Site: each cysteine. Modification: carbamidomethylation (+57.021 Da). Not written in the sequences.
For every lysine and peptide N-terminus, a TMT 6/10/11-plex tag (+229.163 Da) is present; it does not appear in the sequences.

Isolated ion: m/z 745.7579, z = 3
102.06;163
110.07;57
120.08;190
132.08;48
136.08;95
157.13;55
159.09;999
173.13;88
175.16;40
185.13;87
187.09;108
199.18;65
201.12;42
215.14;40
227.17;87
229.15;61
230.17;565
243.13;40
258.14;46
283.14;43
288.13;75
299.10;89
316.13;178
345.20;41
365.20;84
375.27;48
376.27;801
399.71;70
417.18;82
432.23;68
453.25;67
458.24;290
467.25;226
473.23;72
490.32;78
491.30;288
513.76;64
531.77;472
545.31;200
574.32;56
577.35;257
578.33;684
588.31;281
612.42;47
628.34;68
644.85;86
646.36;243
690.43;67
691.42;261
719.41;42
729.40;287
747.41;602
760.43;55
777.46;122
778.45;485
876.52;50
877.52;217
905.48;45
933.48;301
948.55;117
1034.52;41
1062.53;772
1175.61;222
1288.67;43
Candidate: DSITTWEILAVSLSNK, 0.99
Elemental formula: C95[13C]8H169N21[15N]2O31; Theoretical neutral mass: 2234.2564 Da; Precursor error: -2.0 ppm; Explained intensity: 58%; Organism: Felis catus
Fragment matches:
102.06	imm(E)
157.13	internal LA-28
159.09	imm(W)
173.13	internal SI-28
185.13	internal LA
199.18	internal IL-28
201.12	internal SI
215.14	internal IT
227.17	internal IL
230.17	cleaved tag
243.13	internal EI
258.14	internal AVS
288.13	internal TW
316.13	internal WE
345.20	b1
376.27	y1
417.18	internal TWE
432.23	b2
490.32	y2
545.31	b3
577.35	y3
628.34	b4-18
646.36	b4
690.43	y4
729.40	b5-18
747.41	b5
760.43	y5-17
777.46	y5
933.48	b6
1062.53	b7
1175.61	b8

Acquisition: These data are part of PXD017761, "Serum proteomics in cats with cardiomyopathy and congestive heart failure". Taxon: Felis catus. Conditions of this sample: material: serum. Digest: trypsin. Instrument: Q Exactive.